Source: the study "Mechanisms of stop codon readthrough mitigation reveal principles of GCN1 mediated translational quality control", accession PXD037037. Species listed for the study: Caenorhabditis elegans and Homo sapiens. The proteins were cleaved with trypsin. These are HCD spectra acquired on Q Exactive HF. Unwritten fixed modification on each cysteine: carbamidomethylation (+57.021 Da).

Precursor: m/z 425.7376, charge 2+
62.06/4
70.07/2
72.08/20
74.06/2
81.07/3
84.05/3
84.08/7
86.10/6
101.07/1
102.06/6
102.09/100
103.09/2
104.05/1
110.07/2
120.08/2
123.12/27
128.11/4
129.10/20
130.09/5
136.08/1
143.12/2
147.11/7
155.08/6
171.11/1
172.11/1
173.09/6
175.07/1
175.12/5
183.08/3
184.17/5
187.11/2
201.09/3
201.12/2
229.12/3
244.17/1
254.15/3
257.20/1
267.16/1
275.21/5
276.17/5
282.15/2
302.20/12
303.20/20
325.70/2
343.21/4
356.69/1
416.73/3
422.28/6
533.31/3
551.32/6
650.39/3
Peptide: EAVEFKK
Certainty: almost certain, 99%
Mods: none
Chemical formula: C39H63N9O12
Explained intensity: 33%
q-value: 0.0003
Protein's organism: Caenorhabditis elegans
Measured neutral mass: 849.461 Da
Residues the ladder does not order: E1-A2
Peak labels: 147.11 -> y1 +K, 275.21 -> y2 +K, 422.28 -> y3 +F, 551.32 -> y4 +E, 650.39 -> y5 +V, 325.70 -> y5^2, 201.09 -> b2 +EA, 129.10 -> y1-18, 130.09 -> y1-17, 257.20 -> y2-18, 533.31 -> y4-18, 267.16 -> y4-18^2, 183.08 -> b2-18, 282.15 -> b3-18, 102.06 -> a1, 173.09 -> a2, 416.73 -> precursor-18^2, 72.08 -> imm(V), 84.05 -> imm(E-18), 84.08 -> imm(K-17), 120.08 -> imm(F)